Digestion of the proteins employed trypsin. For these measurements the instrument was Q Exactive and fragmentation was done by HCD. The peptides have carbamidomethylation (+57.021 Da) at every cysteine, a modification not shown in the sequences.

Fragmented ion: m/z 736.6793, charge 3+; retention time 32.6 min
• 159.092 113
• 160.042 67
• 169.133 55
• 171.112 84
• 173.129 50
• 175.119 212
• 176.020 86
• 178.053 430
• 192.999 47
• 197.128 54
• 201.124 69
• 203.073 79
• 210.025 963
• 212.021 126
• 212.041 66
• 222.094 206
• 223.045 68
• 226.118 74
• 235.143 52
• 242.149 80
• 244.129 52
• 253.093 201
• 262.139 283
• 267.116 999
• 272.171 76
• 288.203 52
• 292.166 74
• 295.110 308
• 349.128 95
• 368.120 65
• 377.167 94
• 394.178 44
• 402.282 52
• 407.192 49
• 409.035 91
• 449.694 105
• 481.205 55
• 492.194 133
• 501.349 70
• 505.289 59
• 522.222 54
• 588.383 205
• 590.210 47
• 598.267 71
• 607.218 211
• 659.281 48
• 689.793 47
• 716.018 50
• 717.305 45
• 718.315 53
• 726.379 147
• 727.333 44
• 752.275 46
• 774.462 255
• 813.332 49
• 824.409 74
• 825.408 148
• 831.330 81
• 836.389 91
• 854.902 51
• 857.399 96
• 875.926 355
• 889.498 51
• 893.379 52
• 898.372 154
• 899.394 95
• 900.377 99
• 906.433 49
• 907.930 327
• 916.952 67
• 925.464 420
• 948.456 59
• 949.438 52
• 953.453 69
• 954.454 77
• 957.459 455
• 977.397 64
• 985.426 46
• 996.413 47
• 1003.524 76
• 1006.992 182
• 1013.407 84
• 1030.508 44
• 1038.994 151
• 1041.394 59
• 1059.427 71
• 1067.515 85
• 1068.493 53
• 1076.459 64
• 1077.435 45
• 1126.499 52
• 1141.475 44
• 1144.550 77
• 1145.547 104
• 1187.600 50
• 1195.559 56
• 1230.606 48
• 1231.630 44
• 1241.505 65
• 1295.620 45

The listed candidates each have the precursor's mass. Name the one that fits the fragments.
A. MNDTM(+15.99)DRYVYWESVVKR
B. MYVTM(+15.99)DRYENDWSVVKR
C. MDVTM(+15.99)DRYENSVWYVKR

Answer B: MYVTM(+15.99)DRYENDWSVVKR. Ion matches (b and y): 5 for A, 16 for B and 3 for C.

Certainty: 0.99
Peaks accounted for: 159.09 -> imm W, 175.12 -> y1+, 267.12 -> a2+, 295.11 -> b2+, 394.18 -> b3+, 402.28 -> y3+, 501.35 -> y4+, 588.38 -> y5+, 726.38 -> y11++, 774.46 -> y6+, 825.41 -> y13-CH4SO++, 857.40 -> y13++, 875.93 -> y14-CH4SO++, 889.50 -> y7+, 907.93 -> y14++, 925.46 -> y15-CH4SO++, 948.46 -> y15-H2O++, 957.46 -> y15++, 1003.52 -> y8+, 1006.99 -> y16-CH4SO++, 1038.99 -> y16++, 1059.43 -> b8-NH3+, 1076.46 -> b8+, 1295.62 -> y10+